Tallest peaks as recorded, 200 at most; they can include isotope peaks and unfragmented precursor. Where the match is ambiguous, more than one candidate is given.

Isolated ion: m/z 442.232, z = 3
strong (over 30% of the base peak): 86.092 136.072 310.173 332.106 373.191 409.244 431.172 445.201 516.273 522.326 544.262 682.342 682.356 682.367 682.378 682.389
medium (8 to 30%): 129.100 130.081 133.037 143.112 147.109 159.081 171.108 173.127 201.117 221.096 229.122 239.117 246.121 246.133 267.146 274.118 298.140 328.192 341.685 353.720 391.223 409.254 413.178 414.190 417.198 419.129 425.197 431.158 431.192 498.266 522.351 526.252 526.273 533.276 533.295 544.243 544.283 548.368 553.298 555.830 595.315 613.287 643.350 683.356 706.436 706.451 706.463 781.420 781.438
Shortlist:
  VTDDLVC[+57.0215]LVYK | confident, 99%
PTMs: carbamidomethylation on C7 | Elemental formula: C59H97N13O19S | Monoisotopic mass: 1323.6744 Da | Intensity explained: 35% | Backbone bonds with an ion: 7 of 10 | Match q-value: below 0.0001 | From protein: Signal recognition particle 9 kDa protein (SRP9, P49458) | Location: 42-52 | Protein's organism: Homo sapiens | Stretches of unproven order: V1-D4
Peaks accounted for: 147.109 -> y1; 173.127 -> a2; 298.140 -> b3-H2O; 310.173 -> y2; 332.106 -> internal TDD; 341.685 -> y5 2+; 373.191 -> internal LVC[+57.0215]; 391.223 -> y6 2+; 409.244 -> y3; 431.172 -> b4; 522.326 -> y4; 526.252 -> b5-H2O; 544.262 -> b5; 682.356 -> y5; 781.420 -> y6

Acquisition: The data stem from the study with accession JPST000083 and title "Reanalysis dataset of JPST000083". Organism: Homo sapiens. Sample details: strain: 414C2 induced pluripotent stem cell line; material: cells. Proteolysis: trypsin. The spectra were recorded on TripleTOF 5600.